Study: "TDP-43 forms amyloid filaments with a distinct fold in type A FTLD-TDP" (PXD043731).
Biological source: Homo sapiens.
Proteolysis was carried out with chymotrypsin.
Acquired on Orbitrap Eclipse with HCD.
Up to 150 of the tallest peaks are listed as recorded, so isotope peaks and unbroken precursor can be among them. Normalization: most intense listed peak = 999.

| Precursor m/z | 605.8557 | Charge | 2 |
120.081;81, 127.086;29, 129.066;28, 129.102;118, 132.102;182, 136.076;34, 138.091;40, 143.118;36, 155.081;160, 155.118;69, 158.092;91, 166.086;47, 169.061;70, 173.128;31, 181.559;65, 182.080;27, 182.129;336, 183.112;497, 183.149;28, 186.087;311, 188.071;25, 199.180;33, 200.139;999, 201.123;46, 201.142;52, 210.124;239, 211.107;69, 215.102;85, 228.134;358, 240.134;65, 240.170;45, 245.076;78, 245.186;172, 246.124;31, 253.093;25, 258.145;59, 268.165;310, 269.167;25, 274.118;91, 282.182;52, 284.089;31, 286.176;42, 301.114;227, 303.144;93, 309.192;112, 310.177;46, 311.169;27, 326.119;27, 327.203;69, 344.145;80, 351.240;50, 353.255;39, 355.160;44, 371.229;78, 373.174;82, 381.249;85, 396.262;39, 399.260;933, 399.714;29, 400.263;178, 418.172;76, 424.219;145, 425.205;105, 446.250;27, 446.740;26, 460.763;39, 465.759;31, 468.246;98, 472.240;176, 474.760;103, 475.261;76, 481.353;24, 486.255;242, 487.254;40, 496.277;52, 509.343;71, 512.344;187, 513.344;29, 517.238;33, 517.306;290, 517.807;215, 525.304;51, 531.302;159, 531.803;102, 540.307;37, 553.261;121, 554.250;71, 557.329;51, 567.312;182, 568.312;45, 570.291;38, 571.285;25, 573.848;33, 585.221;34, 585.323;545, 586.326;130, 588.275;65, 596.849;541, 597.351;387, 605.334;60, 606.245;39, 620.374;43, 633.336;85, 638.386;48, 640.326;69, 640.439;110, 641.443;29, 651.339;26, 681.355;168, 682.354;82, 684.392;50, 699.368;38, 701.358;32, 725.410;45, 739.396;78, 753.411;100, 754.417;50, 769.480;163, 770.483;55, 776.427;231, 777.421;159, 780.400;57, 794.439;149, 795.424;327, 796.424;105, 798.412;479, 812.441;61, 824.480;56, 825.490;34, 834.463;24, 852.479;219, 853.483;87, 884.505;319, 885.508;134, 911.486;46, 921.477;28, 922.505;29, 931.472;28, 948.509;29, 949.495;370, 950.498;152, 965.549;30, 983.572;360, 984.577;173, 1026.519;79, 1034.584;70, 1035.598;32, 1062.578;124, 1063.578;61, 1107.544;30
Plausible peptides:
  QVVDEKLPGLL (confidence 99%)
Modified residues: none
Molecular formula: C55H95N13O17
Calculated mass: 1209.6969 Da
Explained intensity: 58%
Bonds covered: 8 of 10
Precursor neutral mass: 1209.697 Da
Residues whose order the peaks leave open: Q1-V2, P8-G9
Fragment ions: 200.139: a2, 399.260: y4, 596.849: p-H2O^2, 597.351: p-H2O^2 isotope, 949.495: b9-NH3, 983.572: y9, 228.134: b2, 795.424: b7-NH3, 884.505: y8, 268.165: internal LPG, 486.255: internal DEKL, 210.124: b2-H2O, 512.344: y5, 132.102: y1, 400.263: y4 isotope, 472.240: internal VDEK, 984.577: y9 isotope, 245.186: y2, 681.355: b6-H2O, 769.480: y7, 155.081: internal PG, 531.302: b10-H2O^2, 950.498: b9-NH3 isotope, 794.439: b7-H2O, 424.219: b4-H2O, 885.508: y8 isotope, 1062.578: b10-NH3, 553.261: b5-H2O, 309.192: b3-H2O, 640.439: y6, 796.424: b7-NH3 isotope, 425.205: b4-NH3, 474.760: b9-H2O^2, 531.803: b10-H2O^2 isotope, 381.249: y4-H2O, 215.102: internal VD, 373.174: internal DEK, 682.354: b6-H2O isotope, 344.145: internal VDE, 245.076: internal DE, 371.229: internal EKL, 475.261: b9-H2O^2 isotope, 554.250: b5-NH3, 211.107: b2-NH3, 327.203: b3, 240.134: internal EK-H2O, 1063.578: b10-NH3 isotope, 258.145: internal EK, 770.483: y7 isotope, 201.142: a2 isotope, 310.177: b3-NH3, 355.160: internal DEK-H2O, 487.254: internal DEKL isotope, 396.262: internal KLPG, 699.368: b6, 540.307: b10^2, 127.086: internal PG-CO, 513.344: y5 isotope, 641.443: y6 isotope, 948.509: b9-H2O, 446.250: b8-H2O^2, 446.740: b8-NH3^2, 269.167: internal LPG isotope